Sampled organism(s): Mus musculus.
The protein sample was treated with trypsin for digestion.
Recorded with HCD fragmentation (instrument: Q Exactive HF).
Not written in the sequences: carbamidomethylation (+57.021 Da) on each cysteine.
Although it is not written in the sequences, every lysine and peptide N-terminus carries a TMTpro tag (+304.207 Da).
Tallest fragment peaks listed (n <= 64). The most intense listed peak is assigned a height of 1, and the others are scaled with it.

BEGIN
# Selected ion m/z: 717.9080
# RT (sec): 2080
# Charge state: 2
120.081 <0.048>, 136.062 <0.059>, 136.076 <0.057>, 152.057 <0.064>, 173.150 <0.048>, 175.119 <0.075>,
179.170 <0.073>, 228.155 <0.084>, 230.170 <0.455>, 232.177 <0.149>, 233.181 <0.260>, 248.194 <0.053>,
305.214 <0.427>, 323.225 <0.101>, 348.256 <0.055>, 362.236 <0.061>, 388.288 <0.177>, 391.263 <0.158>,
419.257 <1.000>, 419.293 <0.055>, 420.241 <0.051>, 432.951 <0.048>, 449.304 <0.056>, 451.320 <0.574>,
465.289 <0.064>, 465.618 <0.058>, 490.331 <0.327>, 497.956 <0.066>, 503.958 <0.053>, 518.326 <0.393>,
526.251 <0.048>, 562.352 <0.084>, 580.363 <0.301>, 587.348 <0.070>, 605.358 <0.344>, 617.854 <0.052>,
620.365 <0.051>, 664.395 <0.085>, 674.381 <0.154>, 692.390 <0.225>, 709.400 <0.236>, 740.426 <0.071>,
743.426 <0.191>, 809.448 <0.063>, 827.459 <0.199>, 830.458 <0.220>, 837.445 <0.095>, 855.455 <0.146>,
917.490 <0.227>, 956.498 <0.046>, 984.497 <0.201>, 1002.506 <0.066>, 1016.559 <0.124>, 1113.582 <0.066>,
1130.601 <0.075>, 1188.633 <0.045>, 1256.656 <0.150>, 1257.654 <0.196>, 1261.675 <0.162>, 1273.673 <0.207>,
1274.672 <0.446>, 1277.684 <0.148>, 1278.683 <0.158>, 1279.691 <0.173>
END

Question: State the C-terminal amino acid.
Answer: That is lysine (K).

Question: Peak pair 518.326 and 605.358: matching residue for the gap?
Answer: The spacing of 87.032 matches serine (S), whose residue mass is 87.032.

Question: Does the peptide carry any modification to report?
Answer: No modification to report.

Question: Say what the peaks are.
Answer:
136.08: Imm-Y
305.21: intact tag
391.26: a1
419.26: b1
451.32: y1
490.33: a2
518.33: b2
562.35: y2-H2O
580.36: y2
587.35: b3-H2O
605.36: b3
664.40: a4
674.38: b4-H2O
692.39: b4
709.40: prec-NH3++
743.43: y3
827.46: a5
830.46: y4
837.45: b5-H2O
855.46: b5
917.49: y5
956.50: a6
984.50: b6
1016.56: y6

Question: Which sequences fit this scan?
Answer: NVSSYEK [99%]

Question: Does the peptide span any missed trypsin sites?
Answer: No.

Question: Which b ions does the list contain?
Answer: b1, b2, b3, b4, b5 and b6.

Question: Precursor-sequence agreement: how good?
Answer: The calculated m/z equals 717.9078; accordingly, the error equals +0.2 ppm.

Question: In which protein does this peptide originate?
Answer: Protein kinase C and casein kinase substrate in neurons protein 2 (Pacsin2, Q9WVE8), residues 384 to 390.